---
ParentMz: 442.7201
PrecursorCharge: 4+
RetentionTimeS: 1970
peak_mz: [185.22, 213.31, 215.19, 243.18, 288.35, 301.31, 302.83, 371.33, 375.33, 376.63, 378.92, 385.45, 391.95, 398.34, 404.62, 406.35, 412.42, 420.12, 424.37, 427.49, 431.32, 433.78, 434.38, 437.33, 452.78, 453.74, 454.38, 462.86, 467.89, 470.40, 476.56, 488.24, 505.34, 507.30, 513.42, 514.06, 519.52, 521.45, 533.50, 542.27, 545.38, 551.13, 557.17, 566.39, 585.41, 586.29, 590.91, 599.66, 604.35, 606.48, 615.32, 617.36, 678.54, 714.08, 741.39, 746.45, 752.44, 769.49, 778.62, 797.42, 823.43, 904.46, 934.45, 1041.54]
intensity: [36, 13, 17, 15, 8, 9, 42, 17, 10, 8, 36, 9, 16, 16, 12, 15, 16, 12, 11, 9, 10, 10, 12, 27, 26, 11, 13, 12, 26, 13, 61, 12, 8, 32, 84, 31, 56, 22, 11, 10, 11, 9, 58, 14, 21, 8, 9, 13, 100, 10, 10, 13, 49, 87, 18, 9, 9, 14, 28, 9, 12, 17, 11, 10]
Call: VLEAGEKHYHPTC[Carbamidomethyl]AR (very strong)
Calculated mass: 1766.8522 Da
Error: -0.5 ppm
Share of listed intensity explained: 53%
Cleavages seen: 13 of 14
Protein match: Actin-binding LIM protein 2 (ABLIM2, A0A6J0UTC9)
Position in protein: 223-237
Protein's organism: Pogona vitticeps
Precursor neutral mass: 1766.851 Da
Order not fixed by the main ion series: C13-A14
What each peak is: {"185.22": "a2", "213.31": "b2", "371.33": "y6++", "406.35": "y3", "452.78": "y7++ or y11+++", "470.40": "b5", "476.56": "y12+++", "507.30": "y4", "514.06": "b9++", "519.52": "y13+++", "521.45": "y8++", "557.17": "y14+++", "585.41": "y9++", "604.35": "y5", "678.54": "y11++", "714.08": "y12++", "741.39": "y6", "778.62": "y13++", "797.42": "b14++", "904.46": "y7", "1041.54": "y8"}

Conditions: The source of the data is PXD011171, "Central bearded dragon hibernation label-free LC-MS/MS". organism=Pogona vitticeps. Tissue homogenized in RIPA buffer with protease inhibitors, trypsin digestion, nanoLC C18 60 min gradient, Orbitrap Fusion Lumos positive DDA, HCD with ion-trap MS2, label-free quantification, Mascot search. Proteins were proteolysed with trypsin. Measurements were performed with Orbitrap Fusion Lumos as the instrument. Low-resolution MS/MS; allow 0.5 m/z on fragment masses.